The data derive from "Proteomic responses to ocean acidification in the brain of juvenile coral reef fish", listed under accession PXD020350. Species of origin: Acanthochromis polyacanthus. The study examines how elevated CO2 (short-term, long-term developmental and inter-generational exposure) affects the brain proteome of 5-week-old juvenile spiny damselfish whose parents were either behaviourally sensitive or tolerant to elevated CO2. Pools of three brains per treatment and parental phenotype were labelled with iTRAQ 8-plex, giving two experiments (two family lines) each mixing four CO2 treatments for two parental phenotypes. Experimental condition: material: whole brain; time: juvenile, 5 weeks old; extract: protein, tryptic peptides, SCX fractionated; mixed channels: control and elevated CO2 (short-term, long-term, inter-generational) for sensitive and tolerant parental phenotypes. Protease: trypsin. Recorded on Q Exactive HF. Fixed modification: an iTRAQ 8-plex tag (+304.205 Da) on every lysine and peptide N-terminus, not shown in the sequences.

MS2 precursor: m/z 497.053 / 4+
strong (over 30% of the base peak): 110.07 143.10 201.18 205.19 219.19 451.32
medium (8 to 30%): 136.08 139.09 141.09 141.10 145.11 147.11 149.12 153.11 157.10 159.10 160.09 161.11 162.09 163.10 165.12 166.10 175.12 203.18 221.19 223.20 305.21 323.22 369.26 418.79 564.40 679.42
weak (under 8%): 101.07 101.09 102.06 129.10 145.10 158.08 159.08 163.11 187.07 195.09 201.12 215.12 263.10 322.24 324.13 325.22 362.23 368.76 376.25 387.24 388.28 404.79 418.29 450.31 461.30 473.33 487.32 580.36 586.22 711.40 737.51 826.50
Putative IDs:
  KVHGEFDIK (very high, 99%)
Molecular formula: C70[13C]21H149N22[15N]3O23
Calculated monoisotopic mass: 1984.1874 Da
Explained intensity: 33%
Cleavages seen: 7 of 8
Measured neutral mass: 1984.183 Da
Peaks accounted for:
102.06	immonium E
110.07	immonium H
305.21	cleaved tag
324.13	internal-HGE
325.22	b3+++
369.26	b1++
387.24	b5+++
418.79	b2++
451.32	y1
487.32	b3++
564.40	y2
580.36	b5++
679.42	y3
711.40	b7++
737.51	b1
826.50	y4